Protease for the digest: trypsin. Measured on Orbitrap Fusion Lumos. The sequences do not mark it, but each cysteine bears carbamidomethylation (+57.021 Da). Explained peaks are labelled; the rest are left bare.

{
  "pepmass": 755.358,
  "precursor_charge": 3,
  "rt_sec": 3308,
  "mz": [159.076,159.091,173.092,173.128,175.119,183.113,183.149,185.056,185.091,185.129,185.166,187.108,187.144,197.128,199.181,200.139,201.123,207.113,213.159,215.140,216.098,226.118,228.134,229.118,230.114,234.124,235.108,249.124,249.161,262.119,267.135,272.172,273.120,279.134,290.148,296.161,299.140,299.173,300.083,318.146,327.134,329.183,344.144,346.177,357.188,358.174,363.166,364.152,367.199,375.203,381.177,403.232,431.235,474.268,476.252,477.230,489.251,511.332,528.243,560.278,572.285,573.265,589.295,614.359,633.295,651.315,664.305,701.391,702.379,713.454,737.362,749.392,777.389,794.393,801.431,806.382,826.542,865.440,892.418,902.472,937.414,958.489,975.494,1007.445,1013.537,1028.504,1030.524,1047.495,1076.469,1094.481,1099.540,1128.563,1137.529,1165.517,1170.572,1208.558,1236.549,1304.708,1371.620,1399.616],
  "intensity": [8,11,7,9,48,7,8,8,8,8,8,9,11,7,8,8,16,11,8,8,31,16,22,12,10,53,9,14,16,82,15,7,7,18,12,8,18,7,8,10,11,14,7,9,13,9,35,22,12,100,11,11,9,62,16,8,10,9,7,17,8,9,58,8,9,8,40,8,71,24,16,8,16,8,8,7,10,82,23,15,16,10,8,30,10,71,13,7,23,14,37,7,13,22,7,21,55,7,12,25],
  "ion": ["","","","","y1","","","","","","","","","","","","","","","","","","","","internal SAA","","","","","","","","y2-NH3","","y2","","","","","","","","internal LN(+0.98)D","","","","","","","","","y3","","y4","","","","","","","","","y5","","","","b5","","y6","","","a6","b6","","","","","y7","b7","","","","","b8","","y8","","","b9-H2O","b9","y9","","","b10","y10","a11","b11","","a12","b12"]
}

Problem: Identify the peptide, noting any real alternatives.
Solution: SREYQLN(+0.98)DSAAYYLN(+0.98)ALDR (secure)

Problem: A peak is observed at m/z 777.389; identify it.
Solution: The ion b6 accounts for m/z 777.389: the first 6 residues (SREYQL), charge 1+.

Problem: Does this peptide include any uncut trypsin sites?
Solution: 1: after R2.

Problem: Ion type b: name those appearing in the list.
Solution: b5, b6, b7, b8, b9, b10, b11 and b12.